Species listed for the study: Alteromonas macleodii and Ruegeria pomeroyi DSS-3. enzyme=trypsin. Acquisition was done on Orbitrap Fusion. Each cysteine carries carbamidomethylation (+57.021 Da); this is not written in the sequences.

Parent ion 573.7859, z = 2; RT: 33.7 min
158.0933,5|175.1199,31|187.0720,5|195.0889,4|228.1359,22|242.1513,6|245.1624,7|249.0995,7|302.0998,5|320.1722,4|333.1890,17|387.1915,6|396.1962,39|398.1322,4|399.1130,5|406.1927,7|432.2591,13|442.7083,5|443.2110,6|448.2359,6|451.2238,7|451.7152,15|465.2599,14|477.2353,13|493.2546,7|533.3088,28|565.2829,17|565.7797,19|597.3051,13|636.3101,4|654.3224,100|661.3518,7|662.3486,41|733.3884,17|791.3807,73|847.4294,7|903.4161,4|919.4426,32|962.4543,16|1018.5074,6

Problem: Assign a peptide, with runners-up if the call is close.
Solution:
1) GGLQHGTGTYR (very high)

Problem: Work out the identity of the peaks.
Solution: 175.1199 = y1+, 597.3051 = y5+, 654.3224 = y6+, 791.3807 = y7+, 396.1962 = y7++, 919.4426 = y8+, 228.1359 = b3+, 493.2546 = b5+, 158.0933 = y1-NH3+, 320.1722 = y2-H2O+, 636.3101 = y6-H2O+, 387.1915 = y7-H2O++, 451.2238 = y8-H2O++, 451.7152 = y8-NH3++, 465.2599 = a5+, 565.2829 = precursor-NH3++, 195.0889 = internal HG, 242.1513 = internal LQ, 565.7797 = precursor-NH3++ isotope
Further peaks fit a co-eluting peptide: ADDNAETVASR, charge 2, m/z 574.76; its peaks: 187.0720 = b2+, 302.0998 = b3+, 333.1890 = y3+, 432.2591 = y4+, 533.3088 = y5+, 662.3486 = y6+, 733.3884 = y7+, 847.4294 = y8+, 962.4543 = y9+